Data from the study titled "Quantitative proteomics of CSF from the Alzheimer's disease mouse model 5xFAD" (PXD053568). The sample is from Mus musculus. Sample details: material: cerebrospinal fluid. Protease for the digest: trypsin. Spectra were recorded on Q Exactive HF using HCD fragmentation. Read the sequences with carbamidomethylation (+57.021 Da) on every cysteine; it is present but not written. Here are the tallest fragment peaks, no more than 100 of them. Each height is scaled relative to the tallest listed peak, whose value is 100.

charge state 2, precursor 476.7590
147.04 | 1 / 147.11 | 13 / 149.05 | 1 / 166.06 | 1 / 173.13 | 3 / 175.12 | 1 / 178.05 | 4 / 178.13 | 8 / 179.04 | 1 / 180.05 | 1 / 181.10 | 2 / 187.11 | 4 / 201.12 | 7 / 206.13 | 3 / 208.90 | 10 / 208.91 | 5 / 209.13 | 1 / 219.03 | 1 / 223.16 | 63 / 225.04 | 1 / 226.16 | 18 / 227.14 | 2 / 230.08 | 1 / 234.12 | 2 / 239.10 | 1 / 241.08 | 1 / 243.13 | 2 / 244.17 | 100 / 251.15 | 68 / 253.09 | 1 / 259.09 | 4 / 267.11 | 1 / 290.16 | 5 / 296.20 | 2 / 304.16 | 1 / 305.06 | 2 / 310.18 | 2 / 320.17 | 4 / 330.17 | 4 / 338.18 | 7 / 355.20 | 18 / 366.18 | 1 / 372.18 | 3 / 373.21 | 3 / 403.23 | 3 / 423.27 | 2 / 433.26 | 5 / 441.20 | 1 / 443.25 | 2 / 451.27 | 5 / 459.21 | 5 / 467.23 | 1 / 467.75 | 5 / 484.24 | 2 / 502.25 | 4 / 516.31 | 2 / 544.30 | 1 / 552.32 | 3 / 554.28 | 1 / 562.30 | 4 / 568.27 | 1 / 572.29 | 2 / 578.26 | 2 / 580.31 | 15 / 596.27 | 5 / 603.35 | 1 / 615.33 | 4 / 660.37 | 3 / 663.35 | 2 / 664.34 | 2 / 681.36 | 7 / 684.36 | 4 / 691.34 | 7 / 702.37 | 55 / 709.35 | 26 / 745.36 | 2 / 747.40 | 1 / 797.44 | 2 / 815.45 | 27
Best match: HLSLEEPK, very high, 99%
Mods: none
Explained intensity: 84%
Backbone bonds with an ion: 7 of 7
Source protein: Insulin-like growth factor-binding protein 2 (Igfbp2, P47877)
Residues: 189-196
Neutral mass: 951.503 Da
Order not shown by the fragments: none
Peak identities:
  147.11 y1
  173.13 int. LS-CO
  201.12 int. LS
  223.16 a2
  226.16 y2-H2O
  227.14 y2-NH3
  241.08 int. EE-H2O
  243.13 int. LE
  244.17 y2
  251.15 b2
  259.09 int. EE
  320.17 b3-H2O
  330.17 int. SLE
  338.18 b3
  355.20 y3-H2O
  372.18 int. LEE
  373.21 y3
  423.27 a4
  433.26 b4-H2O
  443.25 int. LSLE
  451.27 b4
  459.21 int. SLEE
  467.75 precursor-H2O++
  484.24 y4-H2O
  502.25 y4
  552.32 a5
  562.30 b5-H2O
  580.31 b5
  615.33 y5
  681.36 a6
  684.36 y6-H2O
  691.34 b6-H2O
  702.37 y6
  709.35 b6
  797.44 y7-H2O
  815.45 y7